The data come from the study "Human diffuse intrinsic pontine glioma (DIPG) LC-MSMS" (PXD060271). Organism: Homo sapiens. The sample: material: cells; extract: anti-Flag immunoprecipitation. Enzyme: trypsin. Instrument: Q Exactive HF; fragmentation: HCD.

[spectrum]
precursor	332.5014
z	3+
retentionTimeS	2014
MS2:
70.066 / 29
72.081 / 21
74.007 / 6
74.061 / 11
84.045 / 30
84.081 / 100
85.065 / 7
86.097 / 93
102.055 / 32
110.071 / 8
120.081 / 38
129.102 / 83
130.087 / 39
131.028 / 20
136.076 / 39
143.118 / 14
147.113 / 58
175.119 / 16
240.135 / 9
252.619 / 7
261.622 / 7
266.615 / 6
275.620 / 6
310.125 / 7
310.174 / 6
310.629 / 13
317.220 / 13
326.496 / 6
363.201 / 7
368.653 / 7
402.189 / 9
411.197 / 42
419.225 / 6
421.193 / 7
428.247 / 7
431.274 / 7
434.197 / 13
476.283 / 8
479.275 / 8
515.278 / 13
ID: WSFEELGK
Reliability: 85%
Close rivals: none of these, 15%
Mods: none
Calculated mass: 994.4760 Da
Error: +6.4 ppm
Backbone bonds with an ion: 3 of 7
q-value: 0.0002
Source protein: Acyl-coenzyme A synthetase ACSM5, mitochondrial (ACSM5, Q6NUN0)
Position in protein: 90-97
Protein's organism: Homo sapiens
Neutral mass: 994.482 Da
Peaks accounted for: 84.081 is Imm-K-17, 86.097 is Imm-L/I, 129.102 is y_1-18, 147.113 is y_1, 130.087 is y_1-17, 120.081 is Imm-F, 102.055 is Imm-E, 84.045 is Imm-E-18, 317.220 is y_3, 74.061 is y_1(2+), 421.193 is b_3, 428.247 is y_4-18, 326.496 is p-18(3+)